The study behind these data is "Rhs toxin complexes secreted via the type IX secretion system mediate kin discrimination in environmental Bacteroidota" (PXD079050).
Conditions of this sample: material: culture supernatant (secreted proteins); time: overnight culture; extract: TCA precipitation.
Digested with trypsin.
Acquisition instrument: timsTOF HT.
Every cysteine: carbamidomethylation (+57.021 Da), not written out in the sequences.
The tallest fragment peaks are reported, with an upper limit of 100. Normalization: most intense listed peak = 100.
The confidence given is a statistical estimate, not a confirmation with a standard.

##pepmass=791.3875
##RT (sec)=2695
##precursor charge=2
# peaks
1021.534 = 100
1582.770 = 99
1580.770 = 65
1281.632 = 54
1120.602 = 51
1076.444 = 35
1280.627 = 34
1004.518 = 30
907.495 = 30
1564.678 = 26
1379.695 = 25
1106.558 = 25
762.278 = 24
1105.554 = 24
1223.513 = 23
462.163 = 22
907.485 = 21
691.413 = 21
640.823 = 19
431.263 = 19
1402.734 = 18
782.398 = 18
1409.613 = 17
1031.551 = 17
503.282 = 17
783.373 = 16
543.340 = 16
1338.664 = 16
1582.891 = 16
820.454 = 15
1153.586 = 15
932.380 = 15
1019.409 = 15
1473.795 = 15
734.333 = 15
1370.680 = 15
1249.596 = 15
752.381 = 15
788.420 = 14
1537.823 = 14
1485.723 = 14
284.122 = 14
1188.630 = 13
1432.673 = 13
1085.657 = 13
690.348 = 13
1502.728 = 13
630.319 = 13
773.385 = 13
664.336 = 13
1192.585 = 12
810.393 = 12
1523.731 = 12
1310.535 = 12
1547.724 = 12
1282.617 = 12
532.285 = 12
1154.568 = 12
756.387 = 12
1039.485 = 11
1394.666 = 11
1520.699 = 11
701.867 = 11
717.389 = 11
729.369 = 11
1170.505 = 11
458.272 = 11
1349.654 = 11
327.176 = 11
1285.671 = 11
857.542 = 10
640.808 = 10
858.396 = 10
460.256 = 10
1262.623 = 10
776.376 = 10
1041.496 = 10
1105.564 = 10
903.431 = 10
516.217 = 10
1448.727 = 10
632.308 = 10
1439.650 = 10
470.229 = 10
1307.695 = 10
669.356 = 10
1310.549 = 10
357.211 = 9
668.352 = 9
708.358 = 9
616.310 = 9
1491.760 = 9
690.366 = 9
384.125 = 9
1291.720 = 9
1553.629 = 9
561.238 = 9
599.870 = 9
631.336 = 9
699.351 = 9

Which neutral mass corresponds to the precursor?
Evaluating 2 × (m/z − 1.00728) gives 1580.760 Da.

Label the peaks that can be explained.
1021.534 y9
1120.602 y10
1280.627 y11
1004.518 y9-NH3
1379.695 y12
462.163 b4
907.485 y8
691.413 y6
640.823 y11++
431.263 y4
820.454 y7
284.122 b3-H2O
690.348 y12++
1262.623 y11-H2O
1448.727 y13-H2O
632.308 y11-NH3++
561.238 b5

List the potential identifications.
DSVCVNSEFLNGLK - 99%

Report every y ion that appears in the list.
y4, y6, y7, y8, y9, y10, y11 and y12.

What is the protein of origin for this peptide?
Leucine--tRNA ligase (leuS, A0A3M7L694), residues 432 to 445.

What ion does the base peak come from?
Ion y9 is the peak at m/z 1021.534: the last 9 residues (NSEFLNGLK), charge 1+.

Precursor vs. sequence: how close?
Calculated m/z 791.3825 implies an error of +6.3 ppm.